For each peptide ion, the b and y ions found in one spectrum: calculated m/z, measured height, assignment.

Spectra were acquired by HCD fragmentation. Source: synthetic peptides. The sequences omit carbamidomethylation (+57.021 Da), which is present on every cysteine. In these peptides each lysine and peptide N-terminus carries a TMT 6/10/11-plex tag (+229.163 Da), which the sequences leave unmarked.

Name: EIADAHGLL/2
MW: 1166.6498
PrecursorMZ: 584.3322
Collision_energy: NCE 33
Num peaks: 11
359.213 2 b1
433.732 36 b6^2+
439.266 4 y4
462.243 100 b7^2+
472.297 2 b2
510.303 5 y5
518.785 23 b8^2+
543.334 1 b3
658.361 29 b4
729.398 36 b5
866.457 2 b6

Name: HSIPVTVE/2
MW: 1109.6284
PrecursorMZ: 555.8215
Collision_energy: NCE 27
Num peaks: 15
148.060 15 y1
247.129 40 y2
332.703 10 b4^2+
348.177 15 y3
367.229 3 b1
382.237 21 b5^2+
432.761 52 b6^2+
454.261 7 b2
482.295 11 b7^2+
544.298 37 y5
567.345 100 b3
664.398 1 b4
763.466 45 b5
864.514 34 b6
963.582 7 b7

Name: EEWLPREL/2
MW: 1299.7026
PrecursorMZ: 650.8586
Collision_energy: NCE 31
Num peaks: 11
359.213 19 b1
417.246 2 y3
488.255 39 b2
514.298 26 y4
520.790 35 b6^2+
585.311 24 b7^2+
627.382 11 y5
674.335 56 b3
787.419 100 b4
813.462 37 y6
942.504 28 y7

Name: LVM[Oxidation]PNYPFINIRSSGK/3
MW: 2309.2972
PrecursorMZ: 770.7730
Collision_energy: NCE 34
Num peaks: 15
343.254 88 b1
376.276 19 y1
433.297 12 y2
438.777 6 y6^2+
442.323 62 b2
520.329 12 y3
589.358 25 b3
607.361 25 y4
674.401 25 y10^2+
755.933 12 y11^2+
800.454 6 b5
861.480 100 y13^2+
934.998 12 y14^2+
984.532 12 y15^2+
1347.795 12 y10

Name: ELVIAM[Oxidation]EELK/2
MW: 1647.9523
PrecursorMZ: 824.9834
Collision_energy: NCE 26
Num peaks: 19
359.213 43 b1
376.276 52 y1
472.297 42 b2
489.360 34 y2
571.365 100 b3
618.402 25 y3
645.881 4 y9^2+
684.449 78 b4
747.445 22 y4
755.486 41 b5
894.480 28 y5
902.522 17 b6
965.518 58 y6
1031.564 13 b7
1078.602 51 y7
1160.607 25 b8
1177.670 18 y8
1273.691 22 b9
1290.754 18 y9

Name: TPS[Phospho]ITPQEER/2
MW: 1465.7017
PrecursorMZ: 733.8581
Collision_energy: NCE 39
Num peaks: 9
175.119 60 y1
304.162 52 y2
329.661 2 y5^2+
331.218 100 b1
433.204 4 y3
561.263 2 y4
658.315 34 y5
759.363 8 y6
872.447 8 y7

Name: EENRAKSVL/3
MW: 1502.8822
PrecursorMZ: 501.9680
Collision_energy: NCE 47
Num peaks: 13
132.102 15 y1
231.170 28 y2
359.213 100 b1
379.703 17 b4^2+
415.222 3 b5^2+
451.803 4 y6^2+
488.255 98 b2
508.824 24 y7^2+
573.346 12 y8^2+
602.298 40 b3
746.497 19 y5
758.399 3 b4
829.437 31 b5

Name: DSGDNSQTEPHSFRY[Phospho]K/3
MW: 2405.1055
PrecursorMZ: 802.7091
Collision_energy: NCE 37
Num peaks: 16
345.197 44 b1
376.276 18 y1
432.229 12 b2
489.251 9 b3
505.257 24 y5^2+
604.278 72 b4
619.305 7 y2
622.313 100 y7^2+
718.320 24 b5
805.353 17 b6
901.925 13 y12^2+
933.411 19 b7
1009.507 10 y5
1034.459 11 b8
1163.501 39 b9
1243.619 13 y7

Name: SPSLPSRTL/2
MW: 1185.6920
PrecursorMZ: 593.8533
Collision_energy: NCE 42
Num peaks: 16
132.102 7 y1
233.150 19 y2
317.202 100 b1
389.251 6 y3
414.255 3 b2
476.283 3 y4
477.782 21 b7^2+
501.287 58 b3
528.306 9 b8^2+
573.336 28 y5
614.371 71 b4
686.420 5 y6
711.424 3 b5
773.452 7 y7
798.456 8 b6
870.504 37 y8